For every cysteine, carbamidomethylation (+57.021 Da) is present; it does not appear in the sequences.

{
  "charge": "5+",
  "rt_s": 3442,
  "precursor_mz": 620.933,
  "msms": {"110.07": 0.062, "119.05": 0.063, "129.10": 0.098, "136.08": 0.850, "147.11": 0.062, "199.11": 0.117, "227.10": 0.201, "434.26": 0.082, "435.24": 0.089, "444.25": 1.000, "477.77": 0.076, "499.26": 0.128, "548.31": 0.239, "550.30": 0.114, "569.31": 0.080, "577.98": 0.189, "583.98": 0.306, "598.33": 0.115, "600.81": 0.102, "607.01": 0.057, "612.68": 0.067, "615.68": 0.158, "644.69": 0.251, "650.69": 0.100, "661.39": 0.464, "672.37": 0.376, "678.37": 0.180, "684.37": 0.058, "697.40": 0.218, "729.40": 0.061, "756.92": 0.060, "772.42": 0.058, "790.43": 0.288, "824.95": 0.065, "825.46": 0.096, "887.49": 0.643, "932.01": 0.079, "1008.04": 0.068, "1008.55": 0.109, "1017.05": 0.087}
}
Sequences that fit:
  RLNDVVKEMDIVVHTLSTYPELNSSIK | 99%
PTMs: none
Molecular formula: C136H226N36O44S
Intensity explained: 77%
From protein: Vacuolar protein sorting-associated protein 26B (VPS26B, Q4G0F5)
Position in protein: 137-163
Species: Homo sapiens
Observed mass: 3099.629 Da
Stretches of unproven order: R1-D4, K7-E8, I11-H14, S24-I26
Fragment annotation:
imm H 110.07
y1-H2O 129.10
imm Y 136.08
y1 147.11
int. PE-CO 199.11
int. PE 227.10
y4 434.26
y8-H2O^2 435.24
y8^2 444.25
b8^2 477.77
b4 499.26
y5 548.31
b14^3 550.30
b15^3 583.98
b5 598.33
b10^2 600.81
b17^3 650.69
y6 661.39
b18^3 684.37
b6 697.40
y7-H2O 772.42
y7 790.43
b14^2 824.95
y8 887.49
b16^2 932.01
y18^2 1008.55
b18-H2O^2 1017.05

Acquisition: Organism: Homo sapiens. Proteolytic enzyme: trypsin. Fragment ions were generated by HCD.